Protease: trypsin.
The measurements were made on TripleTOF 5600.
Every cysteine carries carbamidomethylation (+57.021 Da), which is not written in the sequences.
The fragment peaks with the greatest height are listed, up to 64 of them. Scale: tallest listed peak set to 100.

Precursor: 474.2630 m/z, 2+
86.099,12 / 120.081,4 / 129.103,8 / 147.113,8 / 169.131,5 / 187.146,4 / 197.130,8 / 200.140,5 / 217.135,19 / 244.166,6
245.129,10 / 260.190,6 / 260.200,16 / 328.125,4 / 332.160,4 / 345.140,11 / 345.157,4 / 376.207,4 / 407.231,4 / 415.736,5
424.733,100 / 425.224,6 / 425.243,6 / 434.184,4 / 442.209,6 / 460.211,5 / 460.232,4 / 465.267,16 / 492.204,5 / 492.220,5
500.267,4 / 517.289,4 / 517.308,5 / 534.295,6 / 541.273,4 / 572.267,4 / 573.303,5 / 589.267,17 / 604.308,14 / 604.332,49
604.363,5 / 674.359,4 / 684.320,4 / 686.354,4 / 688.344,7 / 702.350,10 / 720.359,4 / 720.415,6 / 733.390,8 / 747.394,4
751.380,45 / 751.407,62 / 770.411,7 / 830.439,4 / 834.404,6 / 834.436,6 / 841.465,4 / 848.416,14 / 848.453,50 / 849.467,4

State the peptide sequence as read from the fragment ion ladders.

The precursor, m/z 474.2630 with charge state 2+, has neutral mass 946.511 Da.

y series from the C-terminal end, starting value H2O + H+ (19.018):
y1 147.113: +128.095 = K
y2 260.200: +113.087 = L/I
y4 517.289: +257.089 = a gap, perhaps C(+57.02) + P, or E + Q
y5 604.332: +87.043 = S
y6 751.407: +147.075 = F
y7 848.453: +97.046 = P
Step from the final y ion to the whole peptide (MH+): 99.07 = V

For the b series, read from the N-terminus and start from a proton (1.007):
b2 197.130: +196.123 = a gap, perhaps P + V
b 688.344: +491.214 = a gap that this step does not resolve
Between the last b ion and the whole peptide (MH+ - H2O): 241.16 = a gap, perhaps K + L/I

Result: VPFS(257.089 Da)LK, incomplete where a mass is shown. Leu and Ile weigh the same, so both are written L.

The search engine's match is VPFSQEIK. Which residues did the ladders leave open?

257.089 Da is QE, whose residues add up to 257.101.
The whole peptide comes to 946.512 Da, against 946.511 measured.

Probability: 0.99
Peak identities: 86.099: imm(L/I), 120.081: imm(F), 129.103: y_1-H2O, 147.113: y_1, 169.131: a_2, 197.130: b_2, 217.135: int. PF-CO, 245.129: int. PF, 260.200: y_2, 376.207: y_6^2, 415.736: y_7-H2O^2, 424.733: y_7^2, 465.267: prec-H2O^2, 500.267: y_4-NH3, 517.289: y_4, 541.273: b_5-H2O, 589.267: int. PFSQE, 604.332: y_5, 688.344: b_6, 702.350: int. PFSQEI, 733.390: y_6-H2O, 751.407: y_6, 830.439: y_7-H2O, 848.453: y_7